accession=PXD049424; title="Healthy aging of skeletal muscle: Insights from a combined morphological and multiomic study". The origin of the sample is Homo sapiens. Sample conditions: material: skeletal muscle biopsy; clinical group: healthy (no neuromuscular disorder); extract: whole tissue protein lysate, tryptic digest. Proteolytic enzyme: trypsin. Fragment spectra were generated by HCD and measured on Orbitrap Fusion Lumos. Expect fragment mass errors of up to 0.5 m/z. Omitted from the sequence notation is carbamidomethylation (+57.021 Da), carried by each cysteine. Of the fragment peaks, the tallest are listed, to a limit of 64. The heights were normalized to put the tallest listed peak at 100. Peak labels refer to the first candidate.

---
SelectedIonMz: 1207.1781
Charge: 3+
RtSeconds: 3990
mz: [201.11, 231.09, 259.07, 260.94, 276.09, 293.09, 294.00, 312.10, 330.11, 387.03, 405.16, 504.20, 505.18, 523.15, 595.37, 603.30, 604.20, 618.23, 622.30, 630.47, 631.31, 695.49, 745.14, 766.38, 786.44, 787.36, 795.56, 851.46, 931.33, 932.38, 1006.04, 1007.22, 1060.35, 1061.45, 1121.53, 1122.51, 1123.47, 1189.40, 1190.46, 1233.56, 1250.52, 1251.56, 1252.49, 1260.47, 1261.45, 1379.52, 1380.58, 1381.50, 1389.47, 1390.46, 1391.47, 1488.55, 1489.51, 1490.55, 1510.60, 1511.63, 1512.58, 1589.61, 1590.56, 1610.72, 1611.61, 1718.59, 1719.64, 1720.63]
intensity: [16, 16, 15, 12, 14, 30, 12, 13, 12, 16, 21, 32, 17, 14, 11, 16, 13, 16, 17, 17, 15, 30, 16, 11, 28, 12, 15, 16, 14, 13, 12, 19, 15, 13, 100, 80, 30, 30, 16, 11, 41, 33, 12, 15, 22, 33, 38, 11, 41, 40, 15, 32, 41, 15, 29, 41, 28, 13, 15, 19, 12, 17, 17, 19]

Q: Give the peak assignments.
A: a2 231.09 | b2 259.07 | y2 276.09 | y3 405.16 | y4 504.20 | b9^2 595.37 | y5 603.30 | b11^2 695.49 | y6 766.38 | b13^2 795.56 | b7 931.33 | b16^2 1006.04 | b8 1060.35 | y9 1121.53 | y9+i 1122.51 | b9 1189.40 | b9+i 1190.46 | y10-17 1233.56 | y10 1250.52 | y10+i 1251.56 | b10 1260.47 | y11 1379.52 | b11 1389.47 | b11+i 1390.46 | b12 1488.55 | y12 1510.60 | b13 1589.61 | b13+i 1590.56 | b14 1718.59 | b14+i 1719.64

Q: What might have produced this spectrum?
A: EEEREEEEEAEVTEYEVMEEPEEYVVEEK
Match probability: 99%

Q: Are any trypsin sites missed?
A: The sequence shows 1: after R4.